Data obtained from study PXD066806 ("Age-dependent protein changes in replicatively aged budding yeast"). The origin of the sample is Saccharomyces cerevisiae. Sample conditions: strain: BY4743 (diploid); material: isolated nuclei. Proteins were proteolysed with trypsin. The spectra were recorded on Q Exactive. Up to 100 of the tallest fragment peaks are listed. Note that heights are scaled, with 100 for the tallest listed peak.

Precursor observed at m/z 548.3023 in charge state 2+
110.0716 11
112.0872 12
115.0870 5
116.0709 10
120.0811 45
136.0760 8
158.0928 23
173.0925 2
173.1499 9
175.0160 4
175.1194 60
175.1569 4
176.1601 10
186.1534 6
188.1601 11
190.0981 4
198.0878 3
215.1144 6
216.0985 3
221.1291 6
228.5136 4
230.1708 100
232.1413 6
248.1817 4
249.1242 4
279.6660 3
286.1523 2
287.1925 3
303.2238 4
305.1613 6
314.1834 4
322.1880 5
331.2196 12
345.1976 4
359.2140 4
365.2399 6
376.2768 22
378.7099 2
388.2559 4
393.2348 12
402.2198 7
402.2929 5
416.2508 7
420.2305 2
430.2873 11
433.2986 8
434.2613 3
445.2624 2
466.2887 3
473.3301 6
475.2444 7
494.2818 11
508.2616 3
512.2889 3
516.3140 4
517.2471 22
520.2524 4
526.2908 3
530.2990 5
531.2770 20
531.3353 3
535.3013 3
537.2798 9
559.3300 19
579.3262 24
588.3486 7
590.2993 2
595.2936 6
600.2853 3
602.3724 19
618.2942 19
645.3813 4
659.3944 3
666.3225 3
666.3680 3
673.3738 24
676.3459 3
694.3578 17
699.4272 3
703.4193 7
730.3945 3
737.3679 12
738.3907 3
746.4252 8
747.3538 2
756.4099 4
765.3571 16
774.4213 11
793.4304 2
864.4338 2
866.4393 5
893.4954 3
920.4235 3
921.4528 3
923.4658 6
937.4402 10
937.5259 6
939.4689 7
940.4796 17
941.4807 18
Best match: [+229.1629]-TVENTFR
Confidence in the match: confident, 98%
Modifications: a TMT 6/10/11-plex tag on the N-terminus
Formula: C45[13C]4H79N12[15N]O15
Error: -2.1 ppm
Intensity explained: 41%
From protein: FACT complex subunit SPT16 (SPT16, P32558)
Protein's organism: Saccharomyces cerevisiae
Measured neutral mass: 1094.590 Da
Order taken from the database: none
Peak annotations:
* 175.1194 = y1
* 322.1880 = y2
* 537.2798 = y4
* 666.3225 = y5
* 331.2196 = b1
* 430.2873 = b2
* 559.3300 = b3
* 673.3738 = b4
* 774.4213 = b5
* 158.0928 = y1-NH3
* 305.1613 = y2-NH3
* 520.2524 = y4-NH3
* 756.4099 = b5-H2O
* 303.2238 = a1
* 402.2929 = a2
* 531.3353 = a3
* 645.3813 = a4
* 746.4252 = a5
* 112.0872 = imm R-NH3
* 120.0811 = imm F
* 230.1708 = tag ion